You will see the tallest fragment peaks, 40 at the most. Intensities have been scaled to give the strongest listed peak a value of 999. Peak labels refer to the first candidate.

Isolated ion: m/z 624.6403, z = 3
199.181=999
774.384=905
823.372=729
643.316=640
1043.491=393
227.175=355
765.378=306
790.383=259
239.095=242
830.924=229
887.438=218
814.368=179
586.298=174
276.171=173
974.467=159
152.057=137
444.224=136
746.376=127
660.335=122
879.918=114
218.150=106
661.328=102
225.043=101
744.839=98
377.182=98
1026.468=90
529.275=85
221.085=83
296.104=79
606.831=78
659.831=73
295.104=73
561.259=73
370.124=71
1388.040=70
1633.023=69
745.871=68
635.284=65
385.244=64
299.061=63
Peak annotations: 218.150 (y2) | 529.275 (y5) | 586.298 (y6) | 643.316 (y7) | 790.383 (y8) | 887.438 (y9) | 444.224 (y9++) | 974.467 (y10) | 635.284 (y12++) | 823.372 (y16++) | 879.918 (y17++) | 227.175 (b2) | 385.244 (b4) | 1043.491 (y11-H3PO4) | 659.831 (y13-H3PO4++) | 745.871 (y15-H3PO4++) | 774.384 (y16-H3PO4++) | 814.368 (y16-H2O++) | 830.924 (y17-H3PO4++) | 199.181 (a2) | 276.171 (FK internal) | 296.104 (KS(+79.97) internal) | 377.182 (GTAF internal)
Plausible peptides:
1) LLGTAFKS(+79.97)SPFGGSSHAK | 60%
2) LLGTAFKSS(+79.97)PFGGSSHAK | 40%
Observed mass: 1870.899 Da

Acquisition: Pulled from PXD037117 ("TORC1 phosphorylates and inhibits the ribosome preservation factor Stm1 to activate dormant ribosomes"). Species in the dataset: Saccharomyces cerevisiae and Homo sapiens. Sample conditions: extract: phosphopeptides (Fe(III)-IMAC enrichment). Instrument for these spectra: Orbitrap Fusion Lumos.